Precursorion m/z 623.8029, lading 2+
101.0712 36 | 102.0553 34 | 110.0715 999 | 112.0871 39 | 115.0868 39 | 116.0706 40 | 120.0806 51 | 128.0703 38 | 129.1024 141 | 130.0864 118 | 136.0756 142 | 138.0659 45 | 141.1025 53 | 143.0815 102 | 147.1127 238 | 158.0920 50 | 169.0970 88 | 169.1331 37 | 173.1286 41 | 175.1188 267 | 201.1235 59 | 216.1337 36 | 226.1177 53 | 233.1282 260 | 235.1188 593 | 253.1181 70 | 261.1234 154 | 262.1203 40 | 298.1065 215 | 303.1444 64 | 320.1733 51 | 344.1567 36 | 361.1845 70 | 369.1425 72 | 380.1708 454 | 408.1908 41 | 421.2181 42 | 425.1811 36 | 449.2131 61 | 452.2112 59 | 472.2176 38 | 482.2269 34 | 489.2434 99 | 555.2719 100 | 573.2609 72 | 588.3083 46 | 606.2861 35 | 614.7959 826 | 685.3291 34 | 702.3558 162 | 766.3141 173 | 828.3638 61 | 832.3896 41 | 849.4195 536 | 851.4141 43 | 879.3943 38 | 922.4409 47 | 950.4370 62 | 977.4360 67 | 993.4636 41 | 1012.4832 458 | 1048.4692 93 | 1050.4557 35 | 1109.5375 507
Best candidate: HPYFNVQGER (near certain)
Monoisotopic mass: 1245.5891 Da | Error: +1.7 ppm | Species: Drosophila melanogaster | Measured neutral mass: 1245.591 Da
Marked peaks:
101.0712 36 [imm Q] | 102.0553 34 [imm E] | 110.0715 999 [imm H] | 112.0871 39 [imm R-NH3] | 115.0868 39 [n/a] | 116.0706 40 [n/a] | 120.0806 51 [imm F] | 128.0703 38 [n/a] | 129.1024 141 [n/a] | 130.0864 118 [n/a] | 136.0756 142 [imm Y] | 138.0659 45 [n/a] | 141.1025 53 [n/a] | 143.0815 102 [n/a] | 147.1127 238 [n/a] | 158.0920 50 [y1-NH3] | 169.0970 88 [n/a] | 169.1331 37 [n/a] | 173.1286 41 [n/a] | 175.1188 267 [y1] | 201.1235 59 [n/a] | 216.1337 36 [n/a] | 226.1177 53 [n/a] | 233.1282 260 [int PY-CO] | 235.1188 593 [b2] | 253.1181 70 [n/a] | 261.1234 154 [int PY] | 262.1203 40 [int FN] | 298.1065 215 [n/a] | 303.1444 64 [n/a] | 320.1733 51 [n/a] | 344.1567 36 [y3-NH3] | 361.1845 70 [y3] | 369.1425 72 [n/a] | 380.1708 454 [b3-H2O] | 408.1908 41 [int PYF] | 421.2181 42 [n/a] | 425.1811 36 [int YFN] | 449.2131 61 [n/a] | 452.2112 59 [n/a] | 472.2176 38 [n/a] | 482.2269 34 [n/a] | 489.2434 99 [y4] | 555.2719 100 [y9 2+] | 573.2609 72 [n/a] | 588.3083 46 [y5] | 606.2861 35 [n/a] | 614.7959 826 [precursor-H2O 2+] | 685.3291 34 [y6-NH3] | 702.3558 162 [y6] | 766.3141 173 [n/a] | 828.3638 61 [n/a] | 832.3896 41 [y7-NH3] | 849.4195 536 [y7] | 851.4141 43 [n/a] | 879.3943 38 [n/a] | 922.4409 47 [n/a] | 950.4370 62 [n/a] | 977.4360 67 [n/a] | 993.4636 41 [n/a] | 1012.4832 458 [y8] | 1048.4692 93 [n/a] | 1050.4557 35 [n/a] | 1109.5375 507 [y9]

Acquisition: Species of origin: Drosophila melanogaster. Digest: trypsin. The instrument was Q Exactive, and the fragmentation method was HCD.